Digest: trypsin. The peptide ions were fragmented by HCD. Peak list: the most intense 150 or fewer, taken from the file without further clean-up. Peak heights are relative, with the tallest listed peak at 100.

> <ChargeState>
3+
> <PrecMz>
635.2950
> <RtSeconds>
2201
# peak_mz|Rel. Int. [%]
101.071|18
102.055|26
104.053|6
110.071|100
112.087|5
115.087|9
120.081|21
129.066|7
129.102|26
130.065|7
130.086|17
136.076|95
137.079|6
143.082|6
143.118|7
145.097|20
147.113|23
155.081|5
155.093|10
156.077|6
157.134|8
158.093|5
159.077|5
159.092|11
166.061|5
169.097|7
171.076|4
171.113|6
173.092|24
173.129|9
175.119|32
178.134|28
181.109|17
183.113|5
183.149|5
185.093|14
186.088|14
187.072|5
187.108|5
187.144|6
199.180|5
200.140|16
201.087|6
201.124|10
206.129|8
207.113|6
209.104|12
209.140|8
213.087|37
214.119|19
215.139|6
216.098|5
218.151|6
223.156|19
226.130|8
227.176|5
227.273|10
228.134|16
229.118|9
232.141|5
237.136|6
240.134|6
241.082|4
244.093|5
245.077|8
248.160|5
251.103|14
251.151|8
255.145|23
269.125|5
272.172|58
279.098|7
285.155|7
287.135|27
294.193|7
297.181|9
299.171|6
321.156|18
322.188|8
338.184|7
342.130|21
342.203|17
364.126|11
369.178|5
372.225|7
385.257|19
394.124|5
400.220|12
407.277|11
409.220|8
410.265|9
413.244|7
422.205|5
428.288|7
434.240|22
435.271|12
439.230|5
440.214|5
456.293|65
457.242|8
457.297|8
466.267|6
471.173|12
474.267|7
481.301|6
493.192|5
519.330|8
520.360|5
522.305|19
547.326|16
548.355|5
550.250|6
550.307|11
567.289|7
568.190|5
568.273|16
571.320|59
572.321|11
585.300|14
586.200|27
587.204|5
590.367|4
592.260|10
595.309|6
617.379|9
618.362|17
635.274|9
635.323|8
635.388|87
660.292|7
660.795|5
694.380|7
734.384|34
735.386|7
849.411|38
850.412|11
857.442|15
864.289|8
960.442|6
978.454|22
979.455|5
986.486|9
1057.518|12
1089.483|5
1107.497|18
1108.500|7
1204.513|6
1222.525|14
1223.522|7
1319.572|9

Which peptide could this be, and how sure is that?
{"TANLGQPDEEDYDAIPR": "confident, 99%"}

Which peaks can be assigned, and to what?
101.07 (Imm-Q), 102.06 (Imm-E), 112.09 (Imm-R-NH3), 136.08 (Imm-Y), 137.08 (Imm-Y M+1), 145.10 (a2), 155.08 (b2-H2O), 158.09 (y1-NH3), 173.09 (b2), 175.12 (y1), 255.15 (y2-NH3), 269.13 (b3-H2O), 272.17 (y2), 285.16 (int. NLG), 287.14 (b3), 299.17 (int. ANL), 342.13 (int. PDE), 372.23 (a4), 385.26 (y3), 394.12 (int. DYD), 400.22 (b4), 439.23 (b5-H2O), 440.21 (b5-NH3), 456.29 (y4), 457.24 (b5), 457.30 (y4 M+1), 471.17 (int. PDEE), 567.29 (b6-H2O), 568.27 (b6-NH3), 571.32 (y5), 572.32 (y5 M+1), 585.30 (b6), 586.20 (int. PDEED), 587.20 (int. PDEED M+1), 660.29 (y11 2+), 660.80 (y11 2+ M+1), 734.38 (y6), 735.39 (y6 M+1), 849.41 (y7), 850.41 (y7 M+1), 960.44 (y8-H2O), 978.45 (y8), 979.46 (y8 M+1), 1089.48 (y9-H2O), 1107.50 (y9), 1108.50 (y9 M+1), 1204.51 (y10-H2O), 1222.53 (y10), 1223.52 (y10 M+1), 1319.57 (y11)